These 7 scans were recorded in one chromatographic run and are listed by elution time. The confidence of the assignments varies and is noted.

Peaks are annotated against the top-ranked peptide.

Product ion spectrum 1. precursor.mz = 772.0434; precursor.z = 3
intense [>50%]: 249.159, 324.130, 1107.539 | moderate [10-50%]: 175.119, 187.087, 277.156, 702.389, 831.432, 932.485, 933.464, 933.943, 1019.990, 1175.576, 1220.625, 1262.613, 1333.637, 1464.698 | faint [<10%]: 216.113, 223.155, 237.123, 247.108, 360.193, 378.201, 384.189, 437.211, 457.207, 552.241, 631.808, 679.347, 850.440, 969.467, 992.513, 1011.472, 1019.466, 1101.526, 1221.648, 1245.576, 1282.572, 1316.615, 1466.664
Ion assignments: none
Putative peptide: not identified

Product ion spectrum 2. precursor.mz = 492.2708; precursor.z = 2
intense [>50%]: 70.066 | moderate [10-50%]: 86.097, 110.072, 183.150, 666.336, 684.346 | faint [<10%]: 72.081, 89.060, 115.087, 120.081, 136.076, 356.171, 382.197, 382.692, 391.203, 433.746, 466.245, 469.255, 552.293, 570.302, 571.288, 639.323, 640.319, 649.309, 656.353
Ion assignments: b3 +AFH 356.171; b4 +L 469.255; b5 +T 570.302; b6 +N 684.346; b7²⁺ +P 391.203; b5-H2O 552.293; b6-H2O 666.336; b7-H2O²⁺ 382.197; b7-NH3²⁺ 382.692; a6 656.353; imm(P) 70.066; imm(L/I) 86.097; imm(H) 110.072; imm(F) 120.081
Putative peptide: AFHLTNPIA
Confidence: 0.98
Precursor mass error: +3.5 ppm
Protein's organism: Caulobacter vibrioides

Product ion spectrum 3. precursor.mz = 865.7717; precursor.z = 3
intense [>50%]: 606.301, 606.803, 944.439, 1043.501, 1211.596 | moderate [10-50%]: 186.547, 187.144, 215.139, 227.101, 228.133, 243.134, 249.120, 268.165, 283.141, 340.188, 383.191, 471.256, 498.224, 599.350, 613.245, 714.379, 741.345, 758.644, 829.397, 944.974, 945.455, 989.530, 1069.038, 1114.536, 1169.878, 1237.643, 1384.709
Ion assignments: y5 471.256; y6 +K 599.350; y7 +D 714.379; y8 +D 829.397; y9 +D 944.439; y10 +V 1043.501; y11 +A 1114.536; y12 +P 1211.596; y12²⁺ 606.301; b9 989.530; b11 +TF 1237.643; b12 +F 1384.709; int IT-CO 187.144; int IT 215.139; int PE 227.101; int QV 228.133; int EI 243.134; int PAV 268.165; int PGQ 283.141; int PEI 340.188; int PAVD 383.191; int PAVDDD 613.245; y12²⁺ M+1 606.803
Putative peptide: GKPEITLSYTFFPAVDDDKPGQVA
Confidence: 0.90
Precursor mass error: +1.1 ppm
Protein's organism: Caulobacter vibrioides

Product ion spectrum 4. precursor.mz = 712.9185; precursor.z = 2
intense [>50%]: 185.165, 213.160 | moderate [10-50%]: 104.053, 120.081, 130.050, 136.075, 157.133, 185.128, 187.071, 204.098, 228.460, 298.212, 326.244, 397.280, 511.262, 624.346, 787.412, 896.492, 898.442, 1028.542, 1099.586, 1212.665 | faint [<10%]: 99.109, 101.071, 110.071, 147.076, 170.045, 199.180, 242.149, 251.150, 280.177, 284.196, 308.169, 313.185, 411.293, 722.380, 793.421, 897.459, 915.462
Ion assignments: y1 +Q 147.076; y2 +G 204.098; y5 +HGI 511.262; y6 +I 624.346; y7 +Y 787.412; y8 +Q 915.462; y9 +L 1028.542; y10 +A 1099.586; y11 +I 1212.665; b2 +VL 213.160; b3 +I 326.244; b4 +A 397.280; y1-NH3 130.050; y2-NH3 187.071; y8-NH3 898.442; a2 185.165; int IA-CO 157.133; int IA 185.128; int LQ 242.149; int IH 251.150; int LIA 298.212; int IHG 308.169; int ALQ 313.185; imm(Q) 101.071; imm(H) 110.071; imm(Y) 136.075
Putative peptide: VLIALQYIHGIGQ
Confidence: 0.99
Precursor mass error: +2.6 ppm
Protein's organism: Caulobacter vibrioides

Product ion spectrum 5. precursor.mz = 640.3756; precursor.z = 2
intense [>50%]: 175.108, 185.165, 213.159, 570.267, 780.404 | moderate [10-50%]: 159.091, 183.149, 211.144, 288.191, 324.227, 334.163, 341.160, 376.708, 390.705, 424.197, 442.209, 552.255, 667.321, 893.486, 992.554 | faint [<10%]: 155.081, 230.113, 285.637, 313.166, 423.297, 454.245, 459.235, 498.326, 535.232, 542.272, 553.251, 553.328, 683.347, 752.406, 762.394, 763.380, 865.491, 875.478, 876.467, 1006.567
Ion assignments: y2 +VG 175.108; y3 +I 288.191; y5 +PI 498.326; b2 +LV 213.159; b9 992.554; a2 185.165; int PII 324.227; int PGW 341.160; int PIIV 423.297; int PGWT 442.209; int PGWTQ 570.267; int PGWTQP 667.321; imm(W) 159.091
Putative peptide: LVPGWTQPIIVG
Confidence: 0.70

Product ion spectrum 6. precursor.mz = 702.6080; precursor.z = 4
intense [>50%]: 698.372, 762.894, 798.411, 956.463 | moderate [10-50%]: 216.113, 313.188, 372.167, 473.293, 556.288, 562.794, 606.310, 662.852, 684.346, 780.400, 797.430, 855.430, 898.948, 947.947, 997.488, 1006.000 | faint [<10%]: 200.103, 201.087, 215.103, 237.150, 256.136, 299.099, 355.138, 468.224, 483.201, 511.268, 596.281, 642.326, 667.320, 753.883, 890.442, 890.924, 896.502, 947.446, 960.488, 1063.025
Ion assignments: none
Putative peptide: no peptide assigned

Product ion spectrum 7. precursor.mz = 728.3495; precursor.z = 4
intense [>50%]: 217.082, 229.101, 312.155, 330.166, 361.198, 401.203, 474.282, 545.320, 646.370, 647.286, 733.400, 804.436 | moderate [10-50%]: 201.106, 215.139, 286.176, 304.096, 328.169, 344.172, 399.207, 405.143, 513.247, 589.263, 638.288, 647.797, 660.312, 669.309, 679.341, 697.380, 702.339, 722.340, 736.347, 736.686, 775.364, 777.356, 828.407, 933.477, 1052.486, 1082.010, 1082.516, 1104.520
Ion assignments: y2 +WR 361.198; y3 +I 474.282; y4 +A 545.320; y5 +T 646.370; y6 +S 733.400; y7 +A 804.436; y8 +E 933.477; y14²⁺ 775.364; b3 +GMD 304.096; b4 +T 405.143; b6 +LA 589.263; y2-NH3 344.172; int PM-CO 201.106; int TL 215.139; int DT 217.082; int PM 229.101; int TLA 286.176; int DTL-H2O 312.155; int PMV 328.169; int DTL 330.166; int PMVA 399.207; int DTLA 401.203; int PMVAN 513.247; int PMVANF 660.312
Putative peptide: GMDTLALPMVANFPAPPTEEASTAIWR + an aluminium ion in place of three protons (+23.958 Da) (site open)
Confidence: 0.40

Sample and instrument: Sample organism: Caulobacter vibrioides. Sample conditions: strain: NA1000 derivative; material: cells; extract: anti-FLAG co-immunoprecipitation after formaldehyde crosslinking. The protease used was trypsin. Acquired on Q Exactive Plus with HCD.